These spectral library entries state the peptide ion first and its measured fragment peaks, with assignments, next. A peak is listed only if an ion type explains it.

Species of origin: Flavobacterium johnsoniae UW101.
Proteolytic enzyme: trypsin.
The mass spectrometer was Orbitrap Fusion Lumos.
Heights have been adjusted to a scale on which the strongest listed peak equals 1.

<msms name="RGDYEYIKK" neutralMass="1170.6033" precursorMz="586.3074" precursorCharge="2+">
<productMz>129.10 130.09 136.07 147.11 242.19 257.20 258.18 275.21 311.13 329.16 388.29 456.17 492.22 551.36 577.30 577.80 593.27 604.23 621.26 756.33 767.30 784.32 843.46 869.41 880.38 897.41 1008.48 1025.50</productMz>
<rel_int>1.000 0.153 0.112 0.277 0.041 0.099 0.039 0.305 0.016 0.149 0.039 0.019 0.040 0.024 0.065 0.079 0.034 0.023 0.362 0.151 0.045 0.635 0.035 0.715 0.036 0.786 0.042 0.452</rel_int>
<label>"y(1)-H2O" "y(1)-NH3" "Y immonium" "y(1)" "internal IK" "y(2)-H2O" "y(2)-NH3" "y(2)" "b(5)^2" "b(3)" "y(3)" "internal YEY" "b(4)" "y(4)" "p-H2O^2" "p-NH3^2" "a(5)" "b(5)-NH3" "b(5)" "a(6)" "b(6)-NH3" "b(6)" "y(6)" "a(7)" "b(7)-NH3" "b(7)" "b(8)-NH3" "b(8)"</label>
</msms>
Assignment confidence: very high, 99%